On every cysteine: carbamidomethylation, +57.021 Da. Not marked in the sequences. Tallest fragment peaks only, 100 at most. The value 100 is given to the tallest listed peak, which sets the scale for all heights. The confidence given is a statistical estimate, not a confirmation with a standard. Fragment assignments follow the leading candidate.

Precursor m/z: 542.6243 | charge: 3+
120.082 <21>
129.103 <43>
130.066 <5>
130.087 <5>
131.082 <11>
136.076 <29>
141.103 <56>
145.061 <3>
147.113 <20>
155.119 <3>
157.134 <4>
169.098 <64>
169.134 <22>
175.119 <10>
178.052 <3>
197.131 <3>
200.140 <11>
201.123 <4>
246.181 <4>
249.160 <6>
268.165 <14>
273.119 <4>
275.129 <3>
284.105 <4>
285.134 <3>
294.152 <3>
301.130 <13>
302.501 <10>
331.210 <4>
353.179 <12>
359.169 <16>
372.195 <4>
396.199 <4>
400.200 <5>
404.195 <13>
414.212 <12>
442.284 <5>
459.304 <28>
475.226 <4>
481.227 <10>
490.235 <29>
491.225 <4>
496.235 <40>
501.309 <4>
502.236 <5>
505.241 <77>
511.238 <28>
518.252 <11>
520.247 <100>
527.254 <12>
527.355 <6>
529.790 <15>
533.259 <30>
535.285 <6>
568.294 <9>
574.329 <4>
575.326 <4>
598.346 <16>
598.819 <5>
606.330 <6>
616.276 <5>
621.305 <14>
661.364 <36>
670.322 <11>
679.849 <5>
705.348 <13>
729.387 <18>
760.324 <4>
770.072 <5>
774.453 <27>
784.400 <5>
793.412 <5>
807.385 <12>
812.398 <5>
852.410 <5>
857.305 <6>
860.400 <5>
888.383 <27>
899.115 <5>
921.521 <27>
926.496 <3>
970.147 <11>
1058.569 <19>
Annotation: 120.082 = imm(F), 129.103 = y1-18, 130.087 = y1-17, 136.076 = imm(Y), 141.103 = a2, 147.113 = y1, 169.098 = b2, 268.165 = b3, 353.179 = b6^2, 400.200 = internal-VYH, 442.284 = y4-17, 459.304 = y4, 529.790 = y9^2, 568.294 = b5, 574.329 = y5, 661.364 = y6, 679.849 = y11^2, 705.348 = b6, 729.387 = y12^2, 774.453 = y7, 852.410 = b7, 921.521 = y8, 1058.569 = y9
Candidates:
#1 (+26.02)-AAVYHHFISDGVRK, probability 85%
Theoretical neutral mass: 1624.8474 Da; Species: Homo sapiens; Measured neutral mass: 1624.851 Da

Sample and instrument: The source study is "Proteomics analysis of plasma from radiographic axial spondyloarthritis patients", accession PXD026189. organism=Homo sapiens. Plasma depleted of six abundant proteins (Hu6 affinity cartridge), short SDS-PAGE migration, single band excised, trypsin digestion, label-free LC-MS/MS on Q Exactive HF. Conditions of this sample: material: depleted plasma; treatment: adalimumab; clinical group: axial spondyloarthritis, non-responder. Protein digestion was performed with trypsin. Instrument of acquisition: Q Exactive HF.